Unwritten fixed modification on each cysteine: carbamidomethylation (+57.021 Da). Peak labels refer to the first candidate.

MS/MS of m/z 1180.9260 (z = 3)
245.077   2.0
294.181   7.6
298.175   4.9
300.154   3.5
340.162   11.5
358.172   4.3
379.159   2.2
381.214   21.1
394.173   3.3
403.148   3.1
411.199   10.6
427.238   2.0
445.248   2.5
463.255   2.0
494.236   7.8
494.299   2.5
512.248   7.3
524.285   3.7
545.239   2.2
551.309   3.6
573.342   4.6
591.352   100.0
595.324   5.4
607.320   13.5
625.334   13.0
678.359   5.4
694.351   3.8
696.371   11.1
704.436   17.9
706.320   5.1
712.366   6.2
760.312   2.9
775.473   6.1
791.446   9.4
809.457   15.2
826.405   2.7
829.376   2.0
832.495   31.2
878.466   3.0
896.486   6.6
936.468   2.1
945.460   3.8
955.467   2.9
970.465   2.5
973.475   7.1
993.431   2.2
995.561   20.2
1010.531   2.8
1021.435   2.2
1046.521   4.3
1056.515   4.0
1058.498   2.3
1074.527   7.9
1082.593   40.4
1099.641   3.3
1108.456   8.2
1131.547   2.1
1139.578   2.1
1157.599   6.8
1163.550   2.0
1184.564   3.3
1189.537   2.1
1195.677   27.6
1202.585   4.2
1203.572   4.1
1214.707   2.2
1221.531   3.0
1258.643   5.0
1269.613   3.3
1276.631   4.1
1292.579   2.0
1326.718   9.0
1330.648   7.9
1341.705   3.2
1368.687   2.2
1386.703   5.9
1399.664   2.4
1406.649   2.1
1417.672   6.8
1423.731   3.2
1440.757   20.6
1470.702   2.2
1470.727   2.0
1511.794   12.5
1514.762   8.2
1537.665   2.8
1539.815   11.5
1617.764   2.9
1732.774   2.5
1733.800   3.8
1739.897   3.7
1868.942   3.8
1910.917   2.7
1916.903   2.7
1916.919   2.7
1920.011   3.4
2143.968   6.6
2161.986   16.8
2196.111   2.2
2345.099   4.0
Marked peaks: internal ED at 245.08; y2 at 294.18; internal PLS at 298.18; internal DLA at 300.15; internal PGGQ at 340.16; internal TQQ at 358.17; y3 at 381.21; internal SAED at 403.15; internal PGGQA at 411.20; internal PLSF at 445.25; y4 at 494.30; internal PGGQAT at 512.25; b6 at 524.29; y5-H2O at 573.34; y5 at 591.35; b7 at 595.32; b8-H2O at 678.36; b8 at 696.37; y6 at 704.44; y13-NH3(2+) at 712.37; y7 at 775.47; b9-H2O at 791.45; b9 at 809.46; y8 at 832.50; b10 at 896.49; y9 at 995.56; b12 at 1010.53; y10 at 1082.59; b13-H2O at 1139.58; b13 at 1157.60; y11 at 1195.68; b14 at 1258.64; y12 at 1326.72; b15-H2O at 1368.69; b15 at 1386.70; y13-NH3 at 1423.73; y13 at 1440.76; y14 at 1511.79; b16 at 1514.76; y16 at 1739.90; y17 at 1868.94; b20 at 1916.90
Proposed sequence: AIPGGQATISGGFTQQSAEDLANMLSYGALPLSFK - almost certain
PTMs: none | Calculated mass: 3539.7606 Da | Precursor mass error: -1.3 ppm | Intensity explained: 66% | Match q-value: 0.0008 | Protein: Protein translocase subunit SecD (secD, A0ABY3ZA68) | Protein positions: 349-383 | Organism: Streptomyces rimosus | Observed mass: 3539.756 Da | Order taken from the database: A1-Q6, S17-A18, F34-K35

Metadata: The sample analysed here came from Streptomyces rimosus subsp. rimosus. Conditions of this sample: material: cells. Proteins were digested with trypsin. Instrument | Q Exactive HF. Processing: isotope clusters collapsed and converted to charge 1; other peaks left as measured.